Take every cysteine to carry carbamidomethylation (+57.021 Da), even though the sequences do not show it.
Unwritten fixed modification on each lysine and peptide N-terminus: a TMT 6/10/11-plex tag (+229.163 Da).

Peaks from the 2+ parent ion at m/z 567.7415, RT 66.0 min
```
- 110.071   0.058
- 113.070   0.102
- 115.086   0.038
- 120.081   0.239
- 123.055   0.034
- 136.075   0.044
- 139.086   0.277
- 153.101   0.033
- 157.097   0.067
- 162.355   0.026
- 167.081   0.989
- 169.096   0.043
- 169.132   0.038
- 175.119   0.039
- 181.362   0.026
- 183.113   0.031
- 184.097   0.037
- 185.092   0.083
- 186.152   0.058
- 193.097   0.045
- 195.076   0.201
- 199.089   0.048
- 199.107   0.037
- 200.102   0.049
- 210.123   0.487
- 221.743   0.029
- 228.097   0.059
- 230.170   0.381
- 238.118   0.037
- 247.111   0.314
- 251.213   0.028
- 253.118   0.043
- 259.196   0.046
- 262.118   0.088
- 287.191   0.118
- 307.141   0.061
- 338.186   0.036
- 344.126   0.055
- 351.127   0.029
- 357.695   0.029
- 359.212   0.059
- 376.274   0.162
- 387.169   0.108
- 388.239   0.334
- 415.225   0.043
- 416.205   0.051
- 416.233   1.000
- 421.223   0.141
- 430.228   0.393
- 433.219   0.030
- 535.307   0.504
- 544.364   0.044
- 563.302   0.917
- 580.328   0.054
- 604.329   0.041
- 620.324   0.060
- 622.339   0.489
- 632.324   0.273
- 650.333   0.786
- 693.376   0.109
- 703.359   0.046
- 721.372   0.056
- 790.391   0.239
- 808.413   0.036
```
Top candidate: GEFSAS[Phospho]PM
ID confidence: firm
Chemical formula: C43[13C]4H73N9[15N]O18PS; Calculated mass: 1133.4667 Da; Intensity explained: 57%; Backbone bonds with an ion: 6 of 7; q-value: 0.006; Organism: Homo sapiens
Assigned peaks:
```
- 110.071   0.058 "none"
- 113.070   0.102 "none"
- 115.086   0.038 "none"
- 120.081   0.239 "imm F"
- 123.055   0.034 "none"
- 136.075   0.044 "none"
- 139.086   0.277 "none"
- 153.101   0.033 "none"
- 157.097   0.067 "none"
- 162.355   0.026 "none"
- 167.081   0.989 "none"
- 169.096   0.043 "none"
- 169.132   0.038 "none"
- 175.119   0.039 "none"
- 181.362   0.026 "none"
- 183.113   0.031 "none"
- 184.097   0.037 "none"
- 185.092   0.083 "none"
- 186.152   0.058 "none"
- 193.097   0.045 "none"
- 195.076   0.201 "none"
- 199.089   0.048 "none"
- 199.107   0.037 "none"
- 200.102   0.049 "none"
- 210.123   0.487 "none"
- 221.743   0.029 "none"
- 228.097   0.059 "none"
- 230.170   0.381 "whole tag"
- 238.118   0.037 "none"
- 247.111   0.314 "y2"
- 251.213   0.028 "none"
- 253.118   0.043 "none"
- 259.196   0.046 "a1"
- 262.118   0.088 "none"
- 287.191   0.118 "b1"
- 307.141   0.061 "none"
- 338.186   0.036 "none"
- 344.126   0.055 "none"
- 351.127   0.029 "none"
- 357.695   0.029 "none"
- 359.212   0.059 "none"
- 376.274   0.162 "none"
- 387.169   0.108 "y4-H3PO4"
- 388.239   0.334 "a2"
- 415.225   0.043 "none"
- 416.205   0.051 "none"
- 416.233   1.000 "b2"
- 421.223   0.141 "none"
- 430.228   0.393 "none"
- 433.219   0.030 "none"
- 535.307   0.504 "a3"
- 544.364   0.044 "none"
- 563.302   0.917 "b3"
- 580.328   0.054 "none"
- 604.329   0.041 "none"
- 620.324   0.060 "none"
- 622.339   0.489 "a4"
- 632.324   0.273 "b4-H2O"
- 650.333   0.786 "b4"
- 693.376   0.109 "a5"
- 703.359   0.046 "b5-H2O"
- 721.372   0.056 "b5"
- 790.391   0.239 "b6-H3PO4"
- 808.413   0.036 "none"
```

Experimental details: Organism(s): Homo sapiens. The sample: strain: KKU-055; material: biliary tract cancer cells; extract: IMAC phosphopeptide enrichment. Protease used: trypsin. Instrument = Q Exactive.